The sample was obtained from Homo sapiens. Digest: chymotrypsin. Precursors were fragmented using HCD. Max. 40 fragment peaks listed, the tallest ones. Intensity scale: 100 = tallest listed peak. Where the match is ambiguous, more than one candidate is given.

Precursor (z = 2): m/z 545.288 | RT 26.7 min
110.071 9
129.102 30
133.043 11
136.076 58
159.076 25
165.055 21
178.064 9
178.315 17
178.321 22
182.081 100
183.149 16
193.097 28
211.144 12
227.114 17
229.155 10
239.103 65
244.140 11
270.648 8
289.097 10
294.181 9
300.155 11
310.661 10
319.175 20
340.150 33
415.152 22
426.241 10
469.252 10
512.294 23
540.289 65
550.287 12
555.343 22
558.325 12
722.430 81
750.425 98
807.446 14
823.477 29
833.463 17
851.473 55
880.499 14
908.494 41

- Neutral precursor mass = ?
  Neutral mass = 2 × (m/z − 1.00728) = 1088.561 Da.

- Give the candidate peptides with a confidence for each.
  SRPQAPITGY (99%)

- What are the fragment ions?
  m/z 182.081: y1
m/z 239.103: y2
m/z 340.150: y3
m/z 550.287: y5
m/z 244.140: b2
m/z 469.252: b4
m/z 540.289: b5
m/z 270.648: b5 2+
m/z 319.175: b6 2+
m/z 750.425: b7
m/z 851.473: b8
m/z 426.241: b8 2+
m/z 908.494: b9
m/z 227.114: b2-NH3
m/z 310.661: b6-NH3 2+
m/z 833.463: b8-H2O
m/z 512.294: a5
m/z 722.430: a7
m/z 823.477: a8
m/z 880.499: a9
m/z 159.076: internal TG
m/z 183.149: internal PI-CO
m/z 211.144: internal PI
m/z 136.076: imm Y

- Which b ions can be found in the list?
  b2, b4, b5, b6, b7, b8 and b9.

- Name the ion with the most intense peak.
  The peak at m/z 182.081 is the ion y1, which here means the last residue (Y), charge 1+.